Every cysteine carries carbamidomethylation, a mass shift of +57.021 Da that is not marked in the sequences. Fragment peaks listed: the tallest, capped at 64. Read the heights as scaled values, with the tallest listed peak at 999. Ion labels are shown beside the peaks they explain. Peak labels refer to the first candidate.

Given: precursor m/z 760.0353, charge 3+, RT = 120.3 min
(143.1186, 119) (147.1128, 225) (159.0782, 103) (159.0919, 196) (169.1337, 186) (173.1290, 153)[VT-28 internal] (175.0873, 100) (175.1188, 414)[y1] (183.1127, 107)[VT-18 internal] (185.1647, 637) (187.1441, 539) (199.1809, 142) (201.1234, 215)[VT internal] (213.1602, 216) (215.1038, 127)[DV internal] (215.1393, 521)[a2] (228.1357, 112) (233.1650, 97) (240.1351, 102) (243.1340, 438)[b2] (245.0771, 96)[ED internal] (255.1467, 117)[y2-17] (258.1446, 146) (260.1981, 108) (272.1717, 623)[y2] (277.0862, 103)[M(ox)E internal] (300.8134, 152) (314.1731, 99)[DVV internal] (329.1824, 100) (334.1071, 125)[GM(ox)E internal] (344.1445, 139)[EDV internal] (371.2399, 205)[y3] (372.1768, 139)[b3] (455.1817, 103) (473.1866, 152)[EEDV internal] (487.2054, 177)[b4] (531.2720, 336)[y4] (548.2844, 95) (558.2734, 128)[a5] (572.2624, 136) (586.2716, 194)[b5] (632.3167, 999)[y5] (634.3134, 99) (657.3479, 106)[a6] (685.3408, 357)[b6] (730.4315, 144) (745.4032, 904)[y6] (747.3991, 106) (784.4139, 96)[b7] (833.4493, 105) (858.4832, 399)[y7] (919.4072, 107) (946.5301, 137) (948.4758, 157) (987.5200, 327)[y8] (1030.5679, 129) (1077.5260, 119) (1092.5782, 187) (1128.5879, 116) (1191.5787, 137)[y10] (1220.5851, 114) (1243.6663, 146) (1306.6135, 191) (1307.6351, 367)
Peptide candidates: {"IEEDVVVTDSGM(ox)ELLTCVPR": "99%"}
Mods: oxidation on M12
Molecular formula: C95H160N24O36S2
Theoretical neutral mass: 2277.0869 Da
Matched intensity: 58%
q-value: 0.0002
Protein: Xaa-Pro dipeptidase (Pepd, Q5I0D7)
Position in protein: 451-470
Neutral mass: 2277.084 Da

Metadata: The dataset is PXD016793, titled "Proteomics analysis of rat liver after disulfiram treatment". Derived from Rattus norvegicus. Conditions of this sample: strain: Sprague-Dawley; material: liver; treatment: none (standard diet alone); dose: 0 mg/kg body weight; medium: standard diet; time: 12 weeks. Protease for the digest: trypsin. Instrument: Q Exactive; fragmentation: HCD.